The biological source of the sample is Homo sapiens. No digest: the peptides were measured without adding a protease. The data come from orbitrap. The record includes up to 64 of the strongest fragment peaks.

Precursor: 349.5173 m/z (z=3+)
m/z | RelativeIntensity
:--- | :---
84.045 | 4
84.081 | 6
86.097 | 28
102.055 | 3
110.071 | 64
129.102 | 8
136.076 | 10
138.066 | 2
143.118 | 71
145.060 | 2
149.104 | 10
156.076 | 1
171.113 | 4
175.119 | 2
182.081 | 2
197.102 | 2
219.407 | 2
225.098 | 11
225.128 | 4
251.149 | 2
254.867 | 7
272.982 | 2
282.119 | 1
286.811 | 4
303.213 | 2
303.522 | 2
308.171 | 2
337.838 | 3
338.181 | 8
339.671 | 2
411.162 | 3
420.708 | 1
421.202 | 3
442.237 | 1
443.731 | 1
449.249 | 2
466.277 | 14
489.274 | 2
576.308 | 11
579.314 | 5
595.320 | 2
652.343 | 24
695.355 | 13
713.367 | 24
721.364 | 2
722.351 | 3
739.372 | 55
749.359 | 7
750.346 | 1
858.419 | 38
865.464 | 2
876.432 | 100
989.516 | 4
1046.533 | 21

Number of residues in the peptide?
The peptide has 9 residues.

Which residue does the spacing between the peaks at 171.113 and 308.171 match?
The gap comes to 137.058. The residue that fits is histidine (H), residue mass 137.059.

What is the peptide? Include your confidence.
GIHSGEKRY
Reliability: secure, 99%

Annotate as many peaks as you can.
y7: 876.432
a2: 143.118
imm H: 110.071
y6: 739.372
y7-H2O: 858.419
imm L/I: 86.097
y5: 652.343
prec: 1046.533
y3: 466.277
int(HS): 225.098
imm Y: 136.076
y2: 338.181
imm K-NH3: 84.081
y8: 989.516
b2: 171.113
imm E-H2O: 84.045
y3-NH3++: 225.128
int(HSGE): 411.162
imm E: 102.055
y6-NH3: 722.351
int(HS-CO): 197.102
b8: 865.464
y4: 595.320
b3: 308.171
y1: 182.081
y3-NH3: 449.249
y6-H2O: 721.364
int(IH): 251.149
int(SG): 145.060
int(HSG): 282.119